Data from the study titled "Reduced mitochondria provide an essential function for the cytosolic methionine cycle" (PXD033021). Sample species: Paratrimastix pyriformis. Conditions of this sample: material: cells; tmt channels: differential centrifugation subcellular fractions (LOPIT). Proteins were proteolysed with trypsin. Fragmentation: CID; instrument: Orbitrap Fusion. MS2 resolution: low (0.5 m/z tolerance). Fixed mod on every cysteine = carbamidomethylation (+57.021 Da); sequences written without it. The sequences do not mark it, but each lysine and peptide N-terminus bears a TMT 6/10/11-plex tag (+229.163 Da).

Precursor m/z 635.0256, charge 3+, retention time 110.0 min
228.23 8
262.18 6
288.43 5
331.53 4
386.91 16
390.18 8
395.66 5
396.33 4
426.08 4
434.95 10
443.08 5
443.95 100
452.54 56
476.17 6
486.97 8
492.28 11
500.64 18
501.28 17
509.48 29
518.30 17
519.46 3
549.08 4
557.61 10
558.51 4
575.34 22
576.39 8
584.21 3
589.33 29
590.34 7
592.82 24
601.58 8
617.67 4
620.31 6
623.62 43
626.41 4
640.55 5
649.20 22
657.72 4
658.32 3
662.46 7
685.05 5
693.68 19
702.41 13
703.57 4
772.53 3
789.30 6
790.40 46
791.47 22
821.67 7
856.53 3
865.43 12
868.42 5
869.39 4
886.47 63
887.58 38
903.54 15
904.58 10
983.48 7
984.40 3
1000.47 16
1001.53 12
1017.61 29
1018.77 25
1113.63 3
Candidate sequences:
#1 FVVSQLNPSLAQQSR: 99%
Modified residues: only the fixed ones
Formula: C81[13C]4H140N23[15N]O25
Error: +1.2 ppm
Matched intensity: 73%
Protein: Protein transport protein SEC23 (PAPYR_9636, A0ABQ8UF08)
Position in protein: 649-663
Taxon: Paratrimastix pyriformis
Residues whose order the peaks leave open: F1-V2, P8-S9
Ion assignments:
443.95	y(8)++
886.47	y(8)+
452.54	b(6)++
790.40	b(5)+
887.58	y(8)+ isotope
589.33	y(5)+
509.48	b(7)++
1017.61	b(7)+
592.82	b(9)-H2O++ or b(9)-NH3++
791.47	b(5)+ isotope
575.34	b(3)+
693.68	b(11)++
500.64	y(9)++ or b(7)-H2O++
518.30	y(4)+
1000.47	y(9)+
903.54	b(6)+
702.41	y(6)+
865.43	b(14)++
1001.53	y(9)+ isotope
557.61	y(10)++ or b(8)++
434.95	y(8)-H2O++
904.58	b(6)+ isotope
576.39	b(3)+ isotope
390.18	y(3)+
590.34	y(5)+ isotope
983.48	y(9)-NH3+
662.46	b(4)+
476.17	b(2)+
262.18	y(2)+
868.42	y(8)-H2O+
703.57	y(6)+ isotope
519.46	y(4)+ isotope
984.40	y(9)-NH3+ isotope
1113.63	y(10)+